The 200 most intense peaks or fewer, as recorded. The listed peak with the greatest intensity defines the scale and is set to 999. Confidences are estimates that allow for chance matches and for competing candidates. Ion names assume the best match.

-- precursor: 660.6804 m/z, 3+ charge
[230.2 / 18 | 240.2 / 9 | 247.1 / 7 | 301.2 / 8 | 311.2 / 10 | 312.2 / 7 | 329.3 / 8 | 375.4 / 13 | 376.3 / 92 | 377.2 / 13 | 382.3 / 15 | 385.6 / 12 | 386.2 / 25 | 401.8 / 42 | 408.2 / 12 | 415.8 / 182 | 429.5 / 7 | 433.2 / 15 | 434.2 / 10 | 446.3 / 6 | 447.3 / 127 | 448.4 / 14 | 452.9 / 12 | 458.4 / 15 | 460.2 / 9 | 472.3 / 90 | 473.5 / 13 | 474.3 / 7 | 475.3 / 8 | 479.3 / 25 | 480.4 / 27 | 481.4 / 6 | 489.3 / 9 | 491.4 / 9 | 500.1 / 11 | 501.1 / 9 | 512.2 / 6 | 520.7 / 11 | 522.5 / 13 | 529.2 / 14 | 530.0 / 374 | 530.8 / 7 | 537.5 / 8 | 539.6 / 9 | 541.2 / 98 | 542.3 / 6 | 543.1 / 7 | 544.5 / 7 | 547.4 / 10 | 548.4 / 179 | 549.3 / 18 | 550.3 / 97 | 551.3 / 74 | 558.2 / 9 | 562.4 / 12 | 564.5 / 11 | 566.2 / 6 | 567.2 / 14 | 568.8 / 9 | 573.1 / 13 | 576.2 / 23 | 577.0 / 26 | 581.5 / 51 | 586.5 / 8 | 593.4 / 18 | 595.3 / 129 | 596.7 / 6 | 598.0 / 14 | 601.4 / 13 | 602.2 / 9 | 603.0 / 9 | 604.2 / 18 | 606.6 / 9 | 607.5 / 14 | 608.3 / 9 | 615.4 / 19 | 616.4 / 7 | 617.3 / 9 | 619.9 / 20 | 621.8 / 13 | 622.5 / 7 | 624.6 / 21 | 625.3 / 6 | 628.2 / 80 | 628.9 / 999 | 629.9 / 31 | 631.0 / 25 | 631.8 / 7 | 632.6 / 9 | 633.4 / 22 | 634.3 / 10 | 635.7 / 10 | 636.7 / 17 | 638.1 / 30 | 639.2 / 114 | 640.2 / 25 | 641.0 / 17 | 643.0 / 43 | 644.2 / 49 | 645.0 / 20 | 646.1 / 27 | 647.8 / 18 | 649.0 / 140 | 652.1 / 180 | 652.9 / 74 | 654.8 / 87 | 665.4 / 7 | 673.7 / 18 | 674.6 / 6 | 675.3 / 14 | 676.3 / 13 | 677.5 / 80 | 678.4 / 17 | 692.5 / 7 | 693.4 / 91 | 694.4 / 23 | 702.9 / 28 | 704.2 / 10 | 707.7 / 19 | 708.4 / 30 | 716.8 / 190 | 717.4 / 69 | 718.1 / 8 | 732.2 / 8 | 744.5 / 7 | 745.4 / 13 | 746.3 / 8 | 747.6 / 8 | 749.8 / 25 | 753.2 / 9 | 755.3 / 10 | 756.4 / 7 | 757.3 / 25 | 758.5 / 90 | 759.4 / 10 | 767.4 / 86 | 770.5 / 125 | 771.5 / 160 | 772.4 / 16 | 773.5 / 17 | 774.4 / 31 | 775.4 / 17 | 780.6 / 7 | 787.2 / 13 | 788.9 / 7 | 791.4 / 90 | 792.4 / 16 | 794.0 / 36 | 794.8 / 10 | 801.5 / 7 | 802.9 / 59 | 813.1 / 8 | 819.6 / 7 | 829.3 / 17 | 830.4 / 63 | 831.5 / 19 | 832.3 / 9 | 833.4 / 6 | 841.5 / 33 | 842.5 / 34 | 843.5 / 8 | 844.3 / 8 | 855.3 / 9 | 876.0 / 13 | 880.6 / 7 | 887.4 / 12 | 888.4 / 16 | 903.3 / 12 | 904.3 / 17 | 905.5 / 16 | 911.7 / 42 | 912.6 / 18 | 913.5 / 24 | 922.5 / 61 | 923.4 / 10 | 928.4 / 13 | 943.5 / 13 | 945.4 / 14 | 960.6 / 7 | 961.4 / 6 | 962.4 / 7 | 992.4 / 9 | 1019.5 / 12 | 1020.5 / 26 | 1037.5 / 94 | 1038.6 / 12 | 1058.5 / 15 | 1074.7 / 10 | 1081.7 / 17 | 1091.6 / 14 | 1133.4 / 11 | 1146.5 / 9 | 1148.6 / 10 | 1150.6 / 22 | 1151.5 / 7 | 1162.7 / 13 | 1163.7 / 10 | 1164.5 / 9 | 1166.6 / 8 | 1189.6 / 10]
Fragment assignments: 376.3 y1, 447.3 y2, 548.4 y3, 677.5 y4, 791.4 y5, 922.5 y6, 1037.5 y7, 1150.6 y8, 693.4 b4, 830.4 b5, 415.8 b5 2+, 472.3 b6 2+, 530.0 b7 2+, 595.3 b8 2+, 802.9 b12 2+, 774.4 y5-NH3, 1020.5 y7-NH3, 758.5 b11-H2O 2+, 716.8 b10 2+ or y10-H2O 2+, 767.4 b11 2+ or y11-H2O 2+, 654.8 prec-H2O 3+, 377.2 y1 iso1, 448.4 y2 iso1, 549.3 y3 iso1, 678.4 y4 iso1, 694.4 b4 iso1, 775.4 y5-NH3 iso1, 792.4 y5 iso1, 831.5 b5 iso1, 923.4 y6 iso1, 1038.6 y7 iso1, 1151.5 y8 iso1
Possible sequences:
#1 [+229.1629]-AQTYHLDMNETAK[+229.1629]: 0.99
Intensity explained: 35%; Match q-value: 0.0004; From protein: Intraflagellar transport protein 57 homolog (IFT57, Q9NWB7); Taxon: Homo sapiens; Precursor neutral mass: 1979.019 Da; Order not fixed by the main ion series: A1-Y4

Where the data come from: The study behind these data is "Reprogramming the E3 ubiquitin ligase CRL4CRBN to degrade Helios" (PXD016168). The sample was taken from Homo sapiens. Recorded for this sample: run type: fraction series; strain: Jurkat; material: cells; health: T-cell acute lymphoblastic leukemia cell line; time: 4 hours; tmt channels: vehicle (DMSO) x3, ALV1 1 µM, ALV2 1 µM; fraction: 2. Digest: trypsin. The mass spectrometer used was Orbitrap Fusion Lumos, with CID as the fragmentation method. Expect fragment mass errors of up to 0.5 m/z.